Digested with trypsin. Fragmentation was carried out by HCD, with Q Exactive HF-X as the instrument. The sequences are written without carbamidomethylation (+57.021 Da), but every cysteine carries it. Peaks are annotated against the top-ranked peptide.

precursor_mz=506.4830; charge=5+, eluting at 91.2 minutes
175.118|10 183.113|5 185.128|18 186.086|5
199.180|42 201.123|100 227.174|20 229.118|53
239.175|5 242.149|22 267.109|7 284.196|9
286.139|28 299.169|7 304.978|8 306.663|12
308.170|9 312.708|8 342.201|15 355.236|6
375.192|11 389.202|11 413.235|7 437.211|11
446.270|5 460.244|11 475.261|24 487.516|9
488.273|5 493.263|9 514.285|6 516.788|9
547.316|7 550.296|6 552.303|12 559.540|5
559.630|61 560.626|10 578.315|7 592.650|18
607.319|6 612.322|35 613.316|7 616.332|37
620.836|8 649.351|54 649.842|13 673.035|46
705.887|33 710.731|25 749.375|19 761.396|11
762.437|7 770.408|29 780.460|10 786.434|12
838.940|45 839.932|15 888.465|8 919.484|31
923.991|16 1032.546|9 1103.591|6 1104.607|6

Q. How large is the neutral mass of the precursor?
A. Subtract 1.00728 from the m/z and multiply the result by 5: 2527.379 Da.

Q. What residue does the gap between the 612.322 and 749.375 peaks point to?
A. The gap equals 137.053 and corresponds to histidine (H), which has a residue mass of 137.059.

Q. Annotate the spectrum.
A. 175.118 (y1), 185.128 (int(LA)), 199.180 (int(LL-CO)), 201.123 (int(ID-CO)), 227.174 (int(LL)), 229.118 (int(ID)), 242.149 (int(AVA)), 267.109 (int(HE)), 284.196 (int(LAV)), 286.139 (b3), 306.663 (y5^2+), 308.170 (int(AVH)), 342.201 (int(IDL)), 355.236 (int(LAVA)), 375.192 (y6^2+), 413.235 (int(DLLA)), 437.211 (int(AVHE)), 460.244 (y8^2+), 475.261 (y4), 516.788 (y9^2+), 552.303 (y10^2+), 559.630 (y15^3+), 592.650 (y16^3+), 612.322 (y5), 616.332 (y17^3+), 620.836 (y11^2+), 649.351 (y12^2+), 673.035 (y19^3+), 705.887 (y13^2+), 710.731 (y20^3+), 749.375 (y6), 761.396 (y14-H2O^2+), 770.408 (y14^2+), 838.940 (y15^2+), 888.465 (y16^2+), 919.484 (y8), 923.991 (y17^2+), 1103.591 (y10)

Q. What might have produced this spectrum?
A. GIDLLAVAVHEIGHAIGLHHSNVR
Probability correct: 99%

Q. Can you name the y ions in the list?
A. y1, y4, y5, y6, y8, y9, y10, y11, y12, y13, y14, y15, y16, y17, y19 and y20.

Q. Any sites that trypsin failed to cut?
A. No, none.

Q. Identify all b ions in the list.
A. b3.

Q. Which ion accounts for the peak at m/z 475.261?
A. The ion at m/z 475.261 is y4, corresponding to the last 4 residues (SNVR), charge 1+.